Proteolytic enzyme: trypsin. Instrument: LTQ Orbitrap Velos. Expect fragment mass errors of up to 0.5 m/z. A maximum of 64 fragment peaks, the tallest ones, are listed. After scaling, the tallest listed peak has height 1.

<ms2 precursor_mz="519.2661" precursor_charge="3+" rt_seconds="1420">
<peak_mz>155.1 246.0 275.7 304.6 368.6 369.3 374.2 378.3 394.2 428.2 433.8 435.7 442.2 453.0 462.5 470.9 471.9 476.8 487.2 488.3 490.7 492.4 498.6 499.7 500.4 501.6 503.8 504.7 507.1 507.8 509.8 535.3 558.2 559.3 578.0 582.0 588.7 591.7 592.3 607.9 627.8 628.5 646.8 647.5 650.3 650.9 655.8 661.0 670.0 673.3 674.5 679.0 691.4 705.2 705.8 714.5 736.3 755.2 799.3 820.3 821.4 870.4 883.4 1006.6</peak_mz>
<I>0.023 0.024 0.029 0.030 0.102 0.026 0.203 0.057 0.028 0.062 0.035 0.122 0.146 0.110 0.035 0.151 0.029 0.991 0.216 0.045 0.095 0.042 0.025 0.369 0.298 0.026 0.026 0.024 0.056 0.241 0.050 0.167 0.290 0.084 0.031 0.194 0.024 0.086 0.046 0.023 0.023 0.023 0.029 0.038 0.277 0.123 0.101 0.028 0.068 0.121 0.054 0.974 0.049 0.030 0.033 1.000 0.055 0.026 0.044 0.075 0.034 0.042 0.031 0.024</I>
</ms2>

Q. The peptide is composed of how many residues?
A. A total of 15 residues.

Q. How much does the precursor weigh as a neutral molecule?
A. Computed: 1554.776 Da. Method: (m/z − 1.00728) × 3.

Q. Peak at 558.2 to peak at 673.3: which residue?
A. It works out to 115.1, which fits aspartate (D) (residue mass 115.0).

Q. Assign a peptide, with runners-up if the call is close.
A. GAAGHRGEFDALQAR (confidence 0.99)

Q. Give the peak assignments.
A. 714.5 -> y13²⁺, 476.8 -> y13³⁺, 679.0 -> y12²⁺, 499.7 -> b10²⁺, 558.2 -> y5, 650.3 -> y11²⁺, 487.2 -> y4, 374.2 -> y3, 582.0 -> y10²⁺, 535.3 -> b11²⁺, 442.2 -> b9²⁺, 673.3 -> y6, 453.0 -> y12³⁺, 368.6 -> b8²⁺, 655.8 -> b13²⁺, 490.7 -> b10-H2O²⁺, 591.7 -> b12²⁺, 559.3 -> y5 isotope, 820.3 -> y7, 736.3 -> b8, 674.5 -> y6 isotope, 691.4 -> b14²⁺, 488.3 -> y4 isotope, 821.4 -> y7 isotope, 883.4 -> b9, 275.7 -> b6²⁺, 394.2 -> b5, 503.8 -> y9²⁺

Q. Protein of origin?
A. Endoplasmic reticulum metallopeptidase 1 (ERMP1, Q7Z2K6), residues 99 to 113.

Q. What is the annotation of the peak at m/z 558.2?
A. m/z 558.2 is y5: the last 5 residues (ALQAR), charge 1+.

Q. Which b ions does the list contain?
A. b5, b6, b8, b9, b10, b11, b12, b13 and b14.

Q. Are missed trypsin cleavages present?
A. Yes, 1: after R6.